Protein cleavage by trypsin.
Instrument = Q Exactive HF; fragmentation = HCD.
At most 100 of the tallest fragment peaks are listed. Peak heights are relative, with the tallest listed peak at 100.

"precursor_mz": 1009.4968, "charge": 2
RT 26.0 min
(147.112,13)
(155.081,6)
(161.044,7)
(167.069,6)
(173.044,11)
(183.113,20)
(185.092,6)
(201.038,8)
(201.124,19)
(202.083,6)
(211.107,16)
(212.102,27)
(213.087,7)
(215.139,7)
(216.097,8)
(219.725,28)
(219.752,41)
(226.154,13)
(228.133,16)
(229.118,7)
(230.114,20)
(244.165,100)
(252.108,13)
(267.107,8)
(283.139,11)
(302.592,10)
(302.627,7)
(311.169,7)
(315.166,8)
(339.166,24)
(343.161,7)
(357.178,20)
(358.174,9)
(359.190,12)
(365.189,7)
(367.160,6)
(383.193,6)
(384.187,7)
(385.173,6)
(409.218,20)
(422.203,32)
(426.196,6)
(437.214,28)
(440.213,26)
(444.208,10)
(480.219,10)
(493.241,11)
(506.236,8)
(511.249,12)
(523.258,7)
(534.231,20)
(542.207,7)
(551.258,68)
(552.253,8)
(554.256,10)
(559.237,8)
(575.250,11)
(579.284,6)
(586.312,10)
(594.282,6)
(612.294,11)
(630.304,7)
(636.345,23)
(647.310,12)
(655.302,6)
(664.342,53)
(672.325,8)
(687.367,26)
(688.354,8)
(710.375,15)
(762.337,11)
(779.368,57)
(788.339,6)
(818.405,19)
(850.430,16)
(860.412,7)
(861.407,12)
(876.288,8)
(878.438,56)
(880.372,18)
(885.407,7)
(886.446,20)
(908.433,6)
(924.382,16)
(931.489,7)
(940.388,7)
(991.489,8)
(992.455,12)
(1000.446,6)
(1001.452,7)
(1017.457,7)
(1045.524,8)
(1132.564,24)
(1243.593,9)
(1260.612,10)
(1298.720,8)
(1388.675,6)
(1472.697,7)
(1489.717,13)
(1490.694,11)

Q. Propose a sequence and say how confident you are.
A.
1. EVQTATQQSNLMTNLDPK [confident]

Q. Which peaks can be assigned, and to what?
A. {"147.112": "y1", "201.124": "a2", "211.107": "b2-H2O", "226.154": "y2-H2O", "229.118": "b2", "244.165": "y2", "315.166": "internal-SNL", "339.166": "b3-H2O", "343.161": "internal-NLD", "357.178": "b3", "359.190": "y3", "440.213": "b4-H2O", "444.208": "internal-TNLD", "511.249": "b5-H2O", "586.312": "y5", "612.294": "b6-H2O", "630.304": "b6", "687.367": "y6", "818.405": "y7", "886.446": "y16-H2O 2+", "931.489": "y8", "1045.524": "y9", "1132.564": "y10", "1243.593": "y11-NH3", "1260.612": "y11", "1388.675": "y12", "1472.697": "y13-NH3", "1489.717": "y13"}